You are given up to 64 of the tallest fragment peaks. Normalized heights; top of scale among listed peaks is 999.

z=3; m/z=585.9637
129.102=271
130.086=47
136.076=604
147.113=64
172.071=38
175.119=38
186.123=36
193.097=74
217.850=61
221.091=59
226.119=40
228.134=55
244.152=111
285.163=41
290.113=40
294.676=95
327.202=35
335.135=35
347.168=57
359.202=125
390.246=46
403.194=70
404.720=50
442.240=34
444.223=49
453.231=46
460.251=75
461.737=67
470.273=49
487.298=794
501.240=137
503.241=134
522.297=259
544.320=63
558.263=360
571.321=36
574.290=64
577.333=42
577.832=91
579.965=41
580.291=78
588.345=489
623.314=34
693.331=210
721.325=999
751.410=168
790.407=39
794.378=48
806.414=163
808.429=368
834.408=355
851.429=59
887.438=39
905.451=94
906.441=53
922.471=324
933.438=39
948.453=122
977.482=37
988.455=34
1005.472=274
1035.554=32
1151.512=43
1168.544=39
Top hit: RQTN(+0.98)GYLNGYTPSRK (95%)
PTMs: deamidation on N4 | Formula: C75H118N24O25 | Monoisotopic mass: 1754.8700 Da | Share of listed intensity explained: 83% | Bond coverage: 11 of 14 | Protein: Uridine-cytidine kinase 2 (Uck2, Q99PM9) | Position in protein: 236-250 | Residues the ladder does not order: R1-Q2, T3-N4, S13-R14
Fragment matches: 129.102 y(1)-H2O; 130.086 y(1)-NH3; 136.076 imm. Y; 147.113 y(1); 172.071 int NG; 193.097 int GY-CO; 221.091 int GY; 228.134 int LN; 244.152 y(4)++; 285.163 b(2); 294.676 y(5)++; 335.135 int NGY; 390.246 y(3); 404.720 y(7)++; 442.240 int TPSR; 453.231 y(8)-NH3++; 461.737 y(8)++; 470.273 y(4)-NH3; 487.298 y(4); 501.240 b(4); 503.241 b(9)++; 558.263 b(5); 571.321 y(5)-NH3; 579.965 prec-H2O+++; 580.291 prec-NH3+++; 588.345 y(5); 693.331 a(6); 721.325 b(6); 751.410 y(6); 806.414 a(7); 808.429 y(7); 834.408 b(7); 905.451 y(8)-NH3; 922.471 y(8); 948.453 b(8); 977.482 a(9); 988.455 b(9)-NH3; 1005.472 b(9); 1035.554 y(9); 1151.512 b(10)-NH3; 1168.544 b(10)

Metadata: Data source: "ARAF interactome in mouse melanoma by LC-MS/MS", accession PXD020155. Sample from Mus musculus. Sample conditions: strain: NRAS-mutated mouse melanoma cells; material: cultured melanoma cells; medium: HAM F-12 with 10% fetal bovine serum; extract: anti-ARAF immunoprecipitation, on-bead tryptic digest. Proteins were proteolysed with trypsin. Data were collected with HCD fragmentation on Q Exactive HF-X.